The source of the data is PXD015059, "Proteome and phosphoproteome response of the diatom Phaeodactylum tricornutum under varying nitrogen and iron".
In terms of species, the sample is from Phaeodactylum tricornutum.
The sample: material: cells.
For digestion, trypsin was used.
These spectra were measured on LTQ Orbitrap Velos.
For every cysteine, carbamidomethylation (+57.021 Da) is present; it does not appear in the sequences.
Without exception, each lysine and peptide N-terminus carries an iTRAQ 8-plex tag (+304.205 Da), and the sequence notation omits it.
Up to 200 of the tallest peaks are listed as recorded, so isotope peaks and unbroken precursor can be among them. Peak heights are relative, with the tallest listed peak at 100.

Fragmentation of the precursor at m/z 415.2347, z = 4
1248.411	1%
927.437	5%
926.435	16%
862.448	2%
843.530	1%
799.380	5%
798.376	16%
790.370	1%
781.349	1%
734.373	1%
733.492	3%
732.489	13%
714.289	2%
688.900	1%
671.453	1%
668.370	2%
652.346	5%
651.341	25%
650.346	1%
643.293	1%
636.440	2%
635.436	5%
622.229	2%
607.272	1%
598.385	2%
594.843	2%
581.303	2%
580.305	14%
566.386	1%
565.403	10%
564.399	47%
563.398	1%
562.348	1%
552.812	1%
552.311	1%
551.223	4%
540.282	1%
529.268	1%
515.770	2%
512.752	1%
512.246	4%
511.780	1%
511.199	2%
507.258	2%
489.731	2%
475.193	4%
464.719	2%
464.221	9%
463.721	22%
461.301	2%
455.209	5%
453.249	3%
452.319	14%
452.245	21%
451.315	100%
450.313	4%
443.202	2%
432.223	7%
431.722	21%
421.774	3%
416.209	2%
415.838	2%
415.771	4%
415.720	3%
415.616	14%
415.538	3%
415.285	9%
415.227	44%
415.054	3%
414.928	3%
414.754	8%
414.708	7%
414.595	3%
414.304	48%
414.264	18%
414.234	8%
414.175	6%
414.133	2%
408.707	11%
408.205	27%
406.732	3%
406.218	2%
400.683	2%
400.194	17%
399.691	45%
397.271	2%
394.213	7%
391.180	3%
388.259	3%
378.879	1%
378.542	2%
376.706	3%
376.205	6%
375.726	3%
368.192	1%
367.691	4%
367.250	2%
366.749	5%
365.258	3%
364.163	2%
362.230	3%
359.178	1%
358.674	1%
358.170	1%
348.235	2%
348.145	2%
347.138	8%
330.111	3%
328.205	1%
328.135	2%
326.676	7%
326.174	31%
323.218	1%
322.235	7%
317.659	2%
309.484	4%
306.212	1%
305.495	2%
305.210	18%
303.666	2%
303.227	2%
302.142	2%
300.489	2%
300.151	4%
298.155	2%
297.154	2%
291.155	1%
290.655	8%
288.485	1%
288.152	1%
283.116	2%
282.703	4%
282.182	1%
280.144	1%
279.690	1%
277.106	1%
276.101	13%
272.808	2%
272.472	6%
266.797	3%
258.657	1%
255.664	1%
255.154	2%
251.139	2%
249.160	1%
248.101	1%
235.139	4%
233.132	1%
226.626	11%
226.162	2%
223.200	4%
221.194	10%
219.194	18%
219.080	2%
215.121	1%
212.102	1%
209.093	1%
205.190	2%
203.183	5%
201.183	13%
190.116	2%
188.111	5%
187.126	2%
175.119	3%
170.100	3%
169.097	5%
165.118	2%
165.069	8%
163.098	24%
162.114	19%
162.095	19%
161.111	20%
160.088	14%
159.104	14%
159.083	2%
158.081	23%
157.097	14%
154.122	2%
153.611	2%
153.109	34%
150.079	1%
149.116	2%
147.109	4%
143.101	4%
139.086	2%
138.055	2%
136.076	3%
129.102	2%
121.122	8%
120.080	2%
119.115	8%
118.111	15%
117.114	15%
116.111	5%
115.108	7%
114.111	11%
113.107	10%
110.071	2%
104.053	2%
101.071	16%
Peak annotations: 451.315 y1, 226.162 y1^2, 564.399 y2, 282.703 y2^2, 635.436 y3, 732.489 y4, 366.749 y4^2, 452.245 b1, 580.305 b2, 651.341 b3, 798.376 b4, 926.435 b5, 734.373 b4-CH4SO, 781.349 b4-NH3, 552.311 a2, 282.182 int. PAI, 297.154 int. QPA, 347.138 int. QAM(+15.99), 475.193 int. QAM(+15.99)Q, 101.071 Q immonium, 104.053 M immonium, 305.210 whole tag, 113.107 reporter, 114.111 reporter, 115.108 reporter, 116.111 reporter, 117.114 reporter, 118.111 reporter, 119.115 reporter, 121.122 reporter, 306.212 whole tag M+1, 348.145 int. QAM(+15.99) M+1, 367.250 y4^2 M+1, 452.319 y1 M+1, 453.249 b1 M+1, 565.403 y2 M+1, 581.303 b2 M+1, 636.440 y3 M+1, 652.346 b3 M+1, 733.492 y4 M+1, 799.380 b4 M+1, 927.437 b5 M+1
Candidate sequences:
* M(+15.99)QAM(+15.99)QPAIK 99%
Modified residues: oxidation on M1 and oxidation on M4 | Theoretical neutral mass: 1656.9153 Da | Precursor mass error: -3.3 ppm | Bond coverage: 8 of 8 | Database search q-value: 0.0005 | From protein: Membrane insertase YidC/Oxa/ALB C-terminal domain-containing protein (PTTT1_LOCUS26749, A0A8J9X7K6) | Protein positions: 154-162 | Organism: Phaeodactylum tricornutum | Neutral mass: 1656.910 Da | Stretches of unproven order: none